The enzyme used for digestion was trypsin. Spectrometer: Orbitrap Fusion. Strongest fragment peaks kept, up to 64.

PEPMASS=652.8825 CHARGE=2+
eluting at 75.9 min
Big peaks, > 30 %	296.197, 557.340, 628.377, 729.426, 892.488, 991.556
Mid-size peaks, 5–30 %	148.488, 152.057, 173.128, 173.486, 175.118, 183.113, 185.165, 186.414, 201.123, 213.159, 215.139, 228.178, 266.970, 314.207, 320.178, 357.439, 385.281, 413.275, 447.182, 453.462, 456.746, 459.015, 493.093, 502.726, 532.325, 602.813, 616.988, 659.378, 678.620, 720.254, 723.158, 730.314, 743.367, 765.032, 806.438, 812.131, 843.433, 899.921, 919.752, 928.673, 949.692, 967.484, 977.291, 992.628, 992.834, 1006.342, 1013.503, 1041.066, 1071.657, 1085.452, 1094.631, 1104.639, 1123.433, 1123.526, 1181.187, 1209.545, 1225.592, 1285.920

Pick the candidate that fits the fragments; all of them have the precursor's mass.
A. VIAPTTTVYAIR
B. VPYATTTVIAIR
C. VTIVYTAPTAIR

Final answer: C, VTIVYTAPTAIR.

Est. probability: 99%
Peak identities: 173.128 a2, 175.118 y1, 183.113 b2-H2O, 185.165 int. IV-CO, 201.123 b2, 213.159 int. IV, 215.139 int. TI, 296.197 b3-H2O, 314.207 b3, 385.281 a4, 413.275 b4, 557.340 y5, 628.377 y6, 659.378 b6-H2O, 729.426 y7, 892.488 y8, 991.556 y9, 1104.639 y10